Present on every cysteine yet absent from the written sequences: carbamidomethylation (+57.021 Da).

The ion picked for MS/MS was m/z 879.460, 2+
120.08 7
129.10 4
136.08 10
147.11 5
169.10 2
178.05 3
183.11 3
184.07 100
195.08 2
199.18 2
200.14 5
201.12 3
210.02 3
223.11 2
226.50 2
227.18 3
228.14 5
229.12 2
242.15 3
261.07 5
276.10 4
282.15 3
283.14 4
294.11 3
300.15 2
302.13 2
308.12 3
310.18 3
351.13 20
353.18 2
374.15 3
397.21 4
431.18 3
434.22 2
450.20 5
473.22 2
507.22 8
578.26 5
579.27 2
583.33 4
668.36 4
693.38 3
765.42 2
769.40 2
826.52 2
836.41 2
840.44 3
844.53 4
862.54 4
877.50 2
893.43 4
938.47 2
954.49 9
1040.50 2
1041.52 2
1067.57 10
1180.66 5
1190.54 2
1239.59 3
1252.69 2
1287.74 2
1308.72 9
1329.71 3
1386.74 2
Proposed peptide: [Carbamyl]-SYGVGALINATGTLSYK (90%)
Modifications: carbamylation on the N-terminus | Share of listed intensity explained: 35% | Cleavages seen: 13 of 16 | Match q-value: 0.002 | Precursor neutral mass: 1756.905 Da
Interpreted peaks: y1-H2O+ at 129.10; immonium Y at 136.08; y1+ at 147.11; int VGA at 228.14; int GAL at 242.15; b2-H2O+ at 276.10; b2+ at 294.11; y2+ at 310.18; b3+ at 351.13; y3+ at 397.21; b4+ at 450.20; b5+ at 507.22; b6+ at 578.26; y6+ at 668.36; y7+ at 769.40; y8+ at 840.44; y9+ at 954.49; y10+ at 1067.57; y11+ at 1180.66; y13+ at 1308.72

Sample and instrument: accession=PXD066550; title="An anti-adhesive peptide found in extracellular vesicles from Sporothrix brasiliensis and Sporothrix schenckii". Sample organism: Sporothrix sp. Extracellular vesicles were isolated from two sporotrichosis agents, Sporothrix brasiliensis and Sporothrix schenckii, grown on solid medium, and their protein cargo was characterised by label-free proteomics to find shared and species-specific components. Three biological replicates per species were run, mostly in technical duplicate. Peptides were produced with trypsin as the protease. Spectra were recorded on Orbitrap Exploris 480 using HCD fragmentation.